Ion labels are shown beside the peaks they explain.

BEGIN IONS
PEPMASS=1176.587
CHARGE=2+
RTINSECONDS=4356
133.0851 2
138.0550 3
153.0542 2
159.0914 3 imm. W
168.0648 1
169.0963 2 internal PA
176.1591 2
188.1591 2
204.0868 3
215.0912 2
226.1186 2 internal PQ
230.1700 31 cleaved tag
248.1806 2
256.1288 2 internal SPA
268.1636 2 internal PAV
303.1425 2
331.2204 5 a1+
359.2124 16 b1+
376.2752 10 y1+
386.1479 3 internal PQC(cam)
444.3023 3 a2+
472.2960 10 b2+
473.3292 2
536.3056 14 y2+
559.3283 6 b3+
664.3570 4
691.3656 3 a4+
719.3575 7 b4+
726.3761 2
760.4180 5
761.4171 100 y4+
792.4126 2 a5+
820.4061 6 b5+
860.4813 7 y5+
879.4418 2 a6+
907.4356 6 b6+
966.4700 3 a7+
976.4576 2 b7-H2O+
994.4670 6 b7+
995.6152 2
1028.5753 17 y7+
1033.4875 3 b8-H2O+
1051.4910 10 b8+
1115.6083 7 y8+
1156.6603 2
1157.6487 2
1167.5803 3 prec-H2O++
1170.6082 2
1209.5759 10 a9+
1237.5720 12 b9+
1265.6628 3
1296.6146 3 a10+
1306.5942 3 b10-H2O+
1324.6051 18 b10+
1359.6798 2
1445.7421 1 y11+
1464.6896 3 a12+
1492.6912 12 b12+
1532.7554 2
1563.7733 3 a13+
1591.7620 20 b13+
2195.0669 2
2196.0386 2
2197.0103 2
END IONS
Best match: (tmt)-ELSC(cam)TSSGWSPAVPQC(cam)K(tmt)
Certainty: 99%
Chemical formula: C95[13C]8H164N24[15N]2O32S2
Explained intensity: 88%
Cleavages seen: 14 of 16
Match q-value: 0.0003

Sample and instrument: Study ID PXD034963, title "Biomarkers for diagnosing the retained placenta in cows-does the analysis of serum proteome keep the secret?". In terms of species, the sample is from Bos taurus. Serum proteins (35 µg) reduced with DTT, alkylated with iodoacetamide, acetone-precipitated, trypsin-digested, TMT sixplex labelled with pooled internal standard; nanoLC on C18 50 cm column, 120 min gradient, Q Exactive DDA. Proteins were proteolysed with trypsin. The peptides were measured on Q Exactive.